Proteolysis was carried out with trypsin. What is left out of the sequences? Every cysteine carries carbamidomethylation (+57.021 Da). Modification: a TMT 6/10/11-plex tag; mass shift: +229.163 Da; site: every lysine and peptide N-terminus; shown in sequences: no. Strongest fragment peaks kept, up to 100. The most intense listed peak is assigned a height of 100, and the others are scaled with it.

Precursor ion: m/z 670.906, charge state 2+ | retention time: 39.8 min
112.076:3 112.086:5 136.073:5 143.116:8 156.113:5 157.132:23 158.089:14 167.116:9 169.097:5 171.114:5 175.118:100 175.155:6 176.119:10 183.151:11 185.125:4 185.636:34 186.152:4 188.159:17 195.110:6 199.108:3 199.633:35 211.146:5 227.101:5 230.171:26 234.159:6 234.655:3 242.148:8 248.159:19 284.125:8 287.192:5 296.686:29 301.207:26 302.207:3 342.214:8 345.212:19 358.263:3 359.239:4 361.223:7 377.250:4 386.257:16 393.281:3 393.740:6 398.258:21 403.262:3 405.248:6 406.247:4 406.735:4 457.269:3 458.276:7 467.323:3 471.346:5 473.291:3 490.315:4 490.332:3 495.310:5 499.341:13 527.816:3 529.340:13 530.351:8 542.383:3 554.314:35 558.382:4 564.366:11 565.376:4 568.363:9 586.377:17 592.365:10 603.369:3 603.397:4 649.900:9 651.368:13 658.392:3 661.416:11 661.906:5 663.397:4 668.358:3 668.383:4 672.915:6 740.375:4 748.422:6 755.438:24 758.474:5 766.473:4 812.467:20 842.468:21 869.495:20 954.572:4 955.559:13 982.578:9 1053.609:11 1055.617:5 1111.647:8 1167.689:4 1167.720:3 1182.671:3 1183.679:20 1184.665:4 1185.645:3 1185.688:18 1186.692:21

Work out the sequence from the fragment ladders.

Given a precursor m/z of 670.906 and a charge of 2+, the neutral mass equals 1339.797 Da.

For the y series, read from the C-terminus and start from water plus a proton (19.018):
y1 175.118: +156.100 = R
y3 359.239: +184.121 = a mass that would fit A + L/I
y5 529.340: +170.101 = a mass that would fit A + V, or G + L/I
y6 658.392: +129.052 = E
y7 755.438: +97.046 = P
y8 842.468: +87.030 = S
y9 955.559: +113.091 = L/I
The last y ion falls 385.25 short of MH+, which corresponds to a mass that would fit R, or G + V, after taking off the terminal +229.16

b series, N-terminal residue first, counted from a proton (1.007):
b1 287.192: +286.185 = G with the terminal +229.16
b2 386.257: +99.065 = V
b3 499.341: +113.084 = L/I
b4 586.377: +87.036 = S
b6 812.467: +226.090 = a mass that would fit E + P
b7 869.495: +57.028 = G
b8 982.578: +113.083 = L/I
b9 1053.609: +71.031 = A
What is left from the last b ion to MH+ less water: 269.19 = a mass that would fit L/I + R

Between the cleavages of b 1053.609 and y 175.118, by the precursor mass: 113.08 = L/I

The peptide GVLSPEGIALR is the match, with a theoretical mass of 1339.803 Da. These steps cannot tell L from I.

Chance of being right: 99%
Peak labels:
immonium R-NH3 112.086
y1-NH3 158.089
y1 175.118
whole tag 230.171
int. GIA 242.148
int. PEG 284.125
b1 287.192
y3-NH3 342.214
a2 358.263
y3 359.239
b2 386.257
a3 471.346
b3 499.341
y10^2+ 527.816
y5 529.340
a4 558.382
b4-H2O 568.363
b4 586.377
y6 658.392
precursor-H2O^2+ 661.906
y7 755.438
b6 812.467
y8 842.468
b7 869.495
y9 955.559
b8 982.578
b9 1053.609